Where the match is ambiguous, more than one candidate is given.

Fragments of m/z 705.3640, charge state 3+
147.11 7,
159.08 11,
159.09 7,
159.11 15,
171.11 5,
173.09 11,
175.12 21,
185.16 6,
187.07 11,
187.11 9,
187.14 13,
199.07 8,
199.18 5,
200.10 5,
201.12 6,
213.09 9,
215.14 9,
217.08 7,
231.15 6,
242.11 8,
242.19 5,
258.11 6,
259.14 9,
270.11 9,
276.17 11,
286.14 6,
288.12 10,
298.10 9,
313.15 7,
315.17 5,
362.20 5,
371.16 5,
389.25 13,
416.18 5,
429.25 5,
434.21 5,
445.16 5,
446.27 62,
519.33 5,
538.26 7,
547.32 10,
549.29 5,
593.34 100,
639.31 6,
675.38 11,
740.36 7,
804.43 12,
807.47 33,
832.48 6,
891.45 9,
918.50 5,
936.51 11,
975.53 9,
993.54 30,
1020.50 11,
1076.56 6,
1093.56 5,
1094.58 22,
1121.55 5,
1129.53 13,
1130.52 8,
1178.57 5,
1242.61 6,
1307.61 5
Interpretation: KIFSAQESETGETLFGLTR
Reliability: 99%
Monoisotopic mass: 2113.0691 Da
Share of listed intensity explained: 70%
Backbone bonds with an ion: 14 of 18
Source protein: Inositol methyltransferase (LOC100812768, G9I8U0)
Protein positions: 94-112
Species: Glycine max
Neutral mass: 2113.070 Da
Labelled peaks:
| m/z | ion |
|---|---|
| 175.12 | y1+ |
| 276.17 | y2+ |
| 446.27 | y4+ |
| 593.34 | y5+ |
| 807.47 | y7+ |
| 936.51 | y8+ |
| 993.54 | y9+ |
| 1094.58 | y10+ |
| 242.19 | b2+ |
| 389.25 | b3+ |
| 547.32 | b5+ |
| 675.38 | b6+ |
| 804.43 | b7+ |
| 891.45 | b8+ |
| 1020.50 | b9+ |
| 1121.55 | b10+ |
| 1178.57 | b11+ |
| 1307.61 | b12+ |
| 259.14 | y2-NH3+ |
| 429.25 | y4-NH3+ |
| 918.50 | y8-H2O+ |
| 975.53 | y9-H2O+ |
| 519.33 | a5+ |
| 159.08 | internal SA |
| 171.11 | internal GL |
| 187.07 | internal GE |
| 187.14 | internal TL-CO |
| 199.07 | internal ES-H2O |
| 200.10 | internal AQ |
| 215.14 | internal TL |
| 217.08 | internal ES |
| 258.11 | internal QE |
| 362.20 | internal TLF |
| 416.18 | internal SAQE |
| 434.21 | internal FSAQ |

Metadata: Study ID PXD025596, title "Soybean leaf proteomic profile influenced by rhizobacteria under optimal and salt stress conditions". Source species: Glycine max. Conditions of this sample: material: leaf; setting: growth chamber, vermiculite; time: 28 days after planting. The protein sample was treated with trypsin for digestion. These spectra were measured on Q Exactive HF.